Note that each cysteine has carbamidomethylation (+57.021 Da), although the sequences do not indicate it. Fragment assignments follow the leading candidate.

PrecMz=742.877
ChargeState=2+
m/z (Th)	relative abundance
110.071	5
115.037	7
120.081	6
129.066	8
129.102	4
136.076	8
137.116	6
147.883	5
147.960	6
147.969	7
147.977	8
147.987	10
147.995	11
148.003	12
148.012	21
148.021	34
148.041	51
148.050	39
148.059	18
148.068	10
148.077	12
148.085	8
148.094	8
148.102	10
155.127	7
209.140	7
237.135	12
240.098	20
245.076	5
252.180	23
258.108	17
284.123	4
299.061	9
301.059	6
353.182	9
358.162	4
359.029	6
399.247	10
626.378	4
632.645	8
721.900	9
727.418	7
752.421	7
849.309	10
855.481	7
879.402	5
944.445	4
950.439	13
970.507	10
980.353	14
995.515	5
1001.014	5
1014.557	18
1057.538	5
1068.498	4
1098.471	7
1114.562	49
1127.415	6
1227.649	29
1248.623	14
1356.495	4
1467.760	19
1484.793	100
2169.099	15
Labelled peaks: y(1) at 155.13, y(2) at 252.18, y(3) at 399.25, y(5) at 626.38, y(6) at 727.42, y(7) at 855.48, y(8) at 970.51, y(9) at 1057.54, y(10) at 1114.56, y(11) at 1227.65, b(2) at 258.11, y(1)-H2O at 137.12, b(2)-H2O at 240.10, b(3)-H2O at 353.18, b(10)-H2O at 1068.50, imm(F) at 120.08
Potential peptides:
1) EQLGSDQTNLFPK[Label:13C(6)15N(2)]	0.99
Modifications: a heavy SILAC label on K13; Elemental formula: C58[13C]6H101N15[15N]2O23; Calculated mass: 1483.7398 Da; Protein match: Late secretory pathway protein AVL9 homolog (AVL9, Q8NBF6); Location: 348-360; Taxon: Homo sapiens; Order taken from the database: E1-Q2, N9-L10

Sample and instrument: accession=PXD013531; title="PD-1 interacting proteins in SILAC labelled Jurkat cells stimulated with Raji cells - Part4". The biological source of the sample is Homo sapiens. The study identifies proteins that interact with PD-1 in Jurkat T cells expressing Twin-Strep-tagged PD-1 after contact with SILAC heavy-labelled Raji B cells, expressing or lacking PD-L1, that present the superantigen SEE. Cells were analysed before stimulation and after 2 min of stimulation, in three independent replicates. The sample: strain: Jurkat T cells with heavy-labelled Raji B cells; material: PD-1-OST affinity-purified complexes from cell lysate; extract: Strep-Tactin affinity purification. Peptides were generated by digestion with trypsin. Note that the instrument was Orbitrap Fusion Lumos. Where isotope peaks gave a fragment's charge, it was converted to its singly charged m/z.